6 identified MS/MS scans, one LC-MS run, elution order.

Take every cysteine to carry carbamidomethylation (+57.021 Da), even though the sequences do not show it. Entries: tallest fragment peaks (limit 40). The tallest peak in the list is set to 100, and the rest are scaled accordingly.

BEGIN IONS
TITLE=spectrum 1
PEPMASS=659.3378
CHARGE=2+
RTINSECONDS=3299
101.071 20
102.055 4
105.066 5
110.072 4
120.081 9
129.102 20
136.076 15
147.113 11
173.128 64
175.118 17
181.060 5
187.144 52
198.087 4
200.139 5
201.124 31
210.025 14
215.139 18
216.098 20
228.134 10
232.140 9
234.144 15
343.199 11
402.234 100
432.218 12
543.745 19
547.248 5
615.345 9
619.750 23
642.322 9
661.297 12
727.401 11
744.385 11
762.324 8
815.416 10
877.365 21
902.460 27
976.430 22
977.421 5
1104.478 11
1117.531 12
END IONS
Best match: SLSQSAENVPASK [almost certain]
Peaks accounted for:
mz,ion
402.234,y4
173.128,a2
201.124,b2
902.460,y9
216.098,internal SQ
129.102,y1-H2O
101.071,Q immonium
234.144,y2
1117.531,y11
147.113,y1
744.385,y7
815.416,y8
615.345,y6
198.087,internal SQ-H2O
102.055,E immonium

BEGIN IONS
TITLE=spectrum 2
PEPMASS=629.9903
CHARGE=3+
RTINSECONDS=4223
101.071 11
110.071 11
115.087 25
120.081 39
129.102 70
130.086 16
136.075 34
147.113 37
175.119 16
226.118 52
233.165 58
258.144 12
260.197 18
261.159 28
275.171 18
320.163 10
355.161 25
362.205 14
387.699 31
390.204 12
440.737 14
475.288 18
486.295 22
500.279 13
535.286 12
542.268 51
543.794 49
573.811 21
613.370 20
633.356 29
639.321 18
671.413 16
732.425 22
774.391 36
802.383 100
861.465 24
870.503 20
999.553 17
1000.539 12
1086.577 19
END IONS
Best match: VNRGDPYPQEVSATVQK [almost certain]
Peaks accounted for:
mz,ion
802.383,b7
129.102,y1-H2O
226.118,internal PQ
542.268,b5
543.794,y10²⁺
147.113,y1
774.391,a7
136.075,Y immonium
633.356,y6
355.161,internal PQE
861.465,y8
732.425,y7
1086.577,y10
475.288,y4
639.321,b6
275.171,y2
130.086,y1-NH3
258.144,y2-NH3
101.071,Q immonium
320.163,b6²⁺

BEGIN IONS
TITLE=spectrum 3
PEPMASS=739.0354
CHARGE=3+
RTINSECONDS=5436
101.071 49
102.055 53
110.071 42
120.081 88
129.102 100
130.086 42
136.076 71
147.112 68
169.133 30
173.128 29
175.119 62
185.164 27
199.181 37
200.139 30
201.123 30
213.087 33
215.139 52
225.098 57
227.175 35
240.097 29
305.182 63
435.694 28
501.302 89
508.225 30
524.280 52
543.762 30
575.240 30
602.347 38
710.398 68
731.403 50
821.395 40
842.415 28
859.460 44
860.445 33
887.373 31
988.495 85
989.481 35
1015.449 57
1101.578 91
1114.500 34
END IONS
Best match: SHSVLSEM[+15.9949]QVIEQETPVSAK [almost certain]
Peaks accounted for:
mz,ion
129.102,y1-H2O
1101.578,y10
501.302,y5
988.495,y9
147.112,y1
305.182,y3
1015.449,b9
225.098,b2
102.055,E immonium
524.280,b5
731.403,y7
101.071,Q immonium
859.460,y8
130.086,y1-NH3
110.071,H immonium
602.347,y6
1114.500,b10
201.123,y2-NH3
200.139,y2-H2O
508.225,b9²⁺
842.415,y8-NH3

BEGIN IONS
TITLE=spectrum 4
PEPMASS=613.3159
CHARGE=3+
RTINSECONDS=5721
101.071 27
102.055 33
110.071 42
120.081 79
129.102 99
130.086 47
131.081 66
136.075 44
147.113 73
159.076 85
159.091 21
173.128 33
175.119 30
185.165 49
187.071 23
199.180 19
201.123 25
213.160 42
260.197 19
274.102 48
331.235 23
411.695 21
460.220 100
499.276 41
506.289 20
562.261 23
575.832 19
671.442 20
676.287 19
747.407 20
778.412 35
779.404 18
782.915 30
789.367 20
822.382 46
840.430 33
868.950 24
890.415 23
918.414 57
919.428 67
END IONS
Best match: TGDADIDHDQVLVQAIK [almost certain]
Peaks accounted for:
mz,ion
129.102,y1-H2O
159.076,b2
147.113,y1
131.081,a2
274.102,b3
130.086,y1-NH3
110.071,H immonium
840.430,y15²⁺
782.915,y14²⁺
101.071,Q immonium
868.950,y16²⁺
331.235,y3
747.407,y13²⁺
671.442,y6
260.197,y2
575.832,y10²⁺

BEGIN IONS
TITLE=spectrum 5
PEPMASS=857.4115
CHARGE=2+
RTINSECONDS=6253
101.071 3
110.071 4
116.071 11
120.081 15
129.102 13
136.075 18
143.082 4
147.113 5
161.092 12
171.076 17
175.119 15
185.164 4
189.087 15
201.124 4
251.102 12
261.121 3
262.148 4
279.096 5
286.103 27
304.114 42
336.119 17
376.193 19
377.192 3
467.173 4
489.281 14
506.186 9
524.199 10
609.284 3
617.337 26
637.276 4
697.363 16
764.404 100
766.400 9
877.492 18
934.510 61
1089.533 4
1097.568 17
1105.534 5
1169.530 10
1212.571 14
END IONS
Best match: [+42.0106]-DRSTDYGIFQINSR [almost certain]
Peaks accounted for:
mz,ion
764.404,y6
934.510,y8
304.114,internal STD
286.103,internal STD-H2O
617.337,y5
376.193,y3
136.075,Y immonium
877.492,y7
1097.568,y9
336.119,internal DYG
171.076,internal ST-H2O
120.081,F immonium
189.087,internal ST
175.119,y1
489.281,y4
161.092,internal ST-CO
251.102,internal DY-CO
279.096,internal DY
262.148,y2
101.071,Q immonium

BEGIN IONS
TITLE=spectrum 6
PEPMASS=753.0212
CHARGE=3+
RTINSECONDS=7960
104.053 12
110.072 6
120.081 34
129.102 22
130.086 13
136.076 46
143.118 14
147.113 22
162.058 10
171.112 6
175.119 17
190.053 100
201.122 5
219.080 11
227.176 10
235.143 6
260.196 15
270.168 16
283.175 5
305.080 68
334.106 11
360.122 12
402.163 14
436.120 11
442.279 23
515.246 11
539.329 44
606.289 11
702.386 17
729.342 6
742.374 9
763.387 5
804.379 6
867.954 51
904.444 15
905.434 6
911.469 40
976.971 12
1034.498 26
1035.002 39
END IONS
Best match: [+42.0106]-M[+15.9949]DMSPLRPQNYLFGCELK [highly likely]
Peaks accounted for:
mz,ion
190.053,b1
305.080,b2
867.954,y14²⁺
136.076,Y immonium
911.469,y15²⁺
1035.002,y17²⁺ iso1
120.081,F immonium
1034.498,y17²⁺
147.113,y1
129.102,y1-H2O
260.196,y2
130.086,y1-NH3
104.053,M immonium
606.289,y5
334.106,internal DMS
436.120,b3
219.080,internal MS
162.058,a1

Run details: Material from Homo sapiens was analysed. Recorded for this sample: strain: primary erythroid progenitor (CFU-E) cells; material: whole cell lysate; clinical group: healthy donor; treatment: unstimulated, growth factor deprived; method: label-free LC-MS/MS, Q Exactive. Spectra were acquired by HCD fragmentation.